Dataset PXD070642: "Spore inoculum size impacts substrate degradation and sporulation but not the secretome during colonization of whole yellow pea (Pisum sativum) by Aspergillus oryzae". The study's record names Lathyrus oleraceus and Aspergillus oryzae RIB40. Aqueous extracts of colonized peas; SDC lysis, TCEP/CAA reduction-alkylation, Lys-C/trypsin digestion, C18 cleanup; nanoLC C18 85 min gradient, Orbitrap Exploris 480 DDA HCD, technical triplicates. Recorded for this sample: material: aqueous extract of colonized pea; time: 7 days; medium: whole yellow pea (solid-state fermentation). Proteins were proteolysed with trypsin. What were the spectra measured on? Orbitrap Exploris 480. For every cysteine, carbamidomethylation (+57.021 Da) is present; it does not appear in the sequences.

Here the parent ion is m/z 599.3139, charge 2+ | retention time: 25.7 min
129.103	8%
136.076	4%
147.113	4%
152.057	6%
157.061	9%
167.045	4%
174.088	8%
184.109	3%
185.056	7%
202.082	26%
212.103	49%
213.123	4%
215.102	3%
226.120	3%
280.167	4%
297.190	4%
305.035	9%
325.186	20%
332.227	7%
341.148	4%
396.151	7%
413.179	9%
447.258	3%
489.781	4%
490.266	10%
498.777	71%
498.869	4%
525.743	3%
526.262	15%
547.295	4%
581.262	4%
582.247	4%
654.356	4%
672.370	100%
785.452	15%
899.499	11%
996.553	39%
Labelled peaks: 129.103 = y1-H2O+, 147.113 = y1+, 174.088 = a2+, 184.109 = NP-CO internal, 185.056 = b2-NH3+, 202.082 = b2+, 212.103 = NP internal, 226.120 = PQ internal, 325.186 = PNI internal, 332.227 = y3+, 341.148 = PQD internal, 396.151 = b4-NH3+, 413.179 = b4+, 447.258 = y4+, 490.266 = y9-NH3++, 498.777 = y9++, 526.262 = b5+, 547.295 = y10-NH3++, 654.356 = y6-H2O+, 672.370 = y6+, 785.452 = y7+, 899.499 = y8+, 996.553 = y9+
Proposed peptides:
#1 SNPNIPQDGKK: confident, 99%
Intensity explained: 87%
Bond coverage: 7 of 10
From protein: DNA, SC005 (AO090005000386, Q2USK9)
Position in protein: 97-107
Precursor neutral mass: 1196.613 Da